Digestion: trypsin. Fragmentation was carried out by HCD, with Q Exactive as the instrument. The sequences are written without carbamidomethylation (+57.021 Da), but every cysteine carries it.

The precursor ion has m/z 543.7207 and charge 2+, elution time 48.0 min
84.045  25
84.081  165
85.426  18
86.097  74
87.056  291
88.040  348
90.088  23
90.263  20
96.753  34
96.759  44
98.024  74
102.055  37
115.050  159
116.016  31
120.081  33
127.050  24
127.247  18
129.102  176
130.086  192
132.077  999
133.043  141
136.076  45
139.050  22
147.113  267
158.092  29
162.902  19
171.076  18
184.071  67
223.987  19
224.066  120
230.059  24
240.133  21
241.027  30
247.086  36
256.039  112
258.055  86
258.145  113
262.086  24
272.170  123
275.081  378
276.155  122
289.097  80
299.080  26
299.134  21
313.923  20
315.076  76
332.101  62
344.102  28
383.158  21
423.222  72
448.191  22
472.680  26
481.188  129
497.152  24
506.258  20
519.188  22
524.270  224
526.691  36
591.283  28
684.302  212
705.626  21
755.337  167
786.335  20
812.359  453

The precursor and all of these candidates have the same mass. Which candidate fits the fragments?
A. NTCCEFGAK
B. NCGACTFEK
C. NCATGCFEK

B - NCGACTFEK. Matched fragment ions of the b and y series: 1 for A, 9 for B and 5 for C.

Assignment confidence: firm
Ion assignments: 84.045 is imm(E-H2O); 84.081 is imm(K-NH3); 87.056 is a1; 102.055 is imm(E); 120.081 is imm(F); 129.102 is y1-H2O; 130.086 is y1-NH3; 133.043 is imm(C(cam)); 147.113 is y1; 247.086 is a2; 258.055 is b2-NH3; 258.145 is y2-H2O; 262.086 is int. CT; 275.081 is b2; 276.155 is y2; 289.097 is int. CGA; 315.076 is b3-NH3; 332.101 is b3; 423.222 is y3; 506.258 is y4-H2O; 524.270 is y4; 684.302 is y5; 755.337 is y6; 812.359 is y7